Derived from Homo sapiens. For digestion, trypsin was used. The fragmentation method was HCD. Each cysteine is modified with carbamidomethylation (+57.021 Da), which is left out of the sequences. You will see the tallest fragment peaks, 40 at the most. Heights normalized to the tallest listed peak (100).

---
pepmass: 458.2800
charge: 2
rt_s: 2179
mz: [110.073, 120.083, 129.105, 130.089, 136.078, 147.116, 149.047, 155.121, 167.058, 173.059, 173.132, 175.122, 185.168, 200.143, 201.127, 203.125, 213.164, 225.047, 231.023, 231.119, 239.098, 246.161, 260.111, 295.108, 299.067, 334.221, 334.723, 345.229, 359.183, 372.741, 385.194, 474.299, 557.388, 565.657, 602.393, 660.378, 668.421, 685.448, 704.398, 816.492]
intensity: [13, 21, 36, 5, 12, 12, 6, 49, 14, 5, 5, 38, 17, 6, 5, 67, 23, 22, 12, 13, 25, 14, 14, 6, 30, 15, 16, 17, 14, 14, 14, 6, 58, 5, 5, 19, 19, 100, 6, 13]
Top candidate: VMQVLVAR [secure, 99%]
PTMs: none; Precursor mass error: +9.0 ppm; Protein: Calpain-11 (CAPN11, Q9UMQ6); Residues: 680-687; Taxon: Homo sapiens; Measured neutral mass: 914.545 Da; Order not shown by the fragments: V4-L5
What each peak is: 175.122 (y1), 203.125 (a2), 231.119 (b2), 246.161 (y2), 345.229 (y3), 359.183 (b3), 557.388 (y5), 668.421 (y6-NH3), 685.448 (y6), 816.492 (y7)